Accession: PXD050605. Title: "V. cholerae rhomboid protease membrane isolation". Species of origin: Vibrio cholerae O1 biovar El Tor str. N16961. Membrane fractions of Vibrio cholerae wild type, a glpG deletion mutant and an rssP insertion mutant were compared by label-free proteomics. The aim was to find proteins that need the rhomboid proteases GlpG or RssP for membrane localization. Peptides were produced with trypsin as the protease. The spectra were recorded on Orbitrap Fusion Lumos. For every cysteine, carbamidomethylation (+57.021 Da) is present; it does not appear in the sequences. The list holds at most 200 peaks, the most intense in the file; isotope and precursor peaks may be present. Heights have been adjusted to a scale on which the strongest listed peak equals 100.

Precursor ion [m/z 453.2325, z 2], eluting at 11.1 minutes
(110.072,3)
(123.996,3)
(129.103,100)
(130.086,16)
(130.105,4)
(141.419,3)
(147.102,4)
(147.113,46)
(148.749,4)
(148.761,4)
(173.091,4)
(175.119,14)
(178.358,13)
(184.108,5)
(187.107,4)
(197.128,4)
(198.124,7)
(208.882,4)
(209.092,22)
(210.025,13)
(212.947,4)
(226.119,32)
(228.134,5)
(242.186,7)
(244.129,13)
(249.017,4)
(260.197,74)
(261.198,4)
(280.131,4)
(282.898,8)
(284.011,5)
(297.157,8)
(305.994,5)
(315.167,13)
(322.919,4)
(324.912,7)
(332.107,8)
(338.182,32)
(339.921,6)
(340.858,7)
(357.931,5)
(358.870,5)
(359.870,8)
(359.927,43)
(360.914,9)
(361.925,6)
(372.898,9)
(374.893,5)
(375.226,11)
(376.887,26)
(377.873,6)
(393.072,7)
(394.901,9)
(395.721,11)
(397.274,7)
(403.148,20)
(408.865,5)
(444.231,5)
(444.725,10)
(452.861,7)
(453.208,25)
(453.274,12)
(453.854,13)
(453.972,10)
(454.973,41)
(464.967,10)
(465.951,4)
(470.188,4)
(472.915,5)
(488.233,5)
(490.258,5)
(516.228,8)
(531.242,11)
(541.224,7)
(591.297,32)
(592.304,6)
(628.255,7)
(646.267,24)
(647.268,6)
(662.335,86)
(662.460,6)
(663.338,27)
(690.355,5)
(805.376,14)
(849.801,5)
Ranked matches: {"DKATDDIK": "secure"}
PTMs: none
Molecular formula: C37H64N10O16
Theoretical neutral mass: 904.4502 Da
Error: +0.3 ppm
Bonds covered: 7 of 7
Observed mass: 904.450 Da
Assigned peaks: y1-H2O = 129.103, y6 = 662.335, y2 = 260.197, y1 = 147.113, b2-H2O = 226.119, y5 = 591.297, y6 isotope = 663.338, b6 = 646.267, int(ATDD) = 403.148, y1-NH3 = 130.086, b3 = 315.167, b2 = 244.129, y7 2+ = 395.721, b5 = 531.242, y3 = 375.226, precursor-NH3 2+ = 444.725, int(TDD) = 332.107, b3-H2O = 297.157, b6-H2O = 628.255, y2-H2O = 242.186, b6 isotope = 647.268, y5 isotope = 592.304, y4 = 490.258, precursor-H2O 2+ = 444.231, y1-H2O isotope = 130.105, int(AT) = 173.091, y2 isotope = 261.198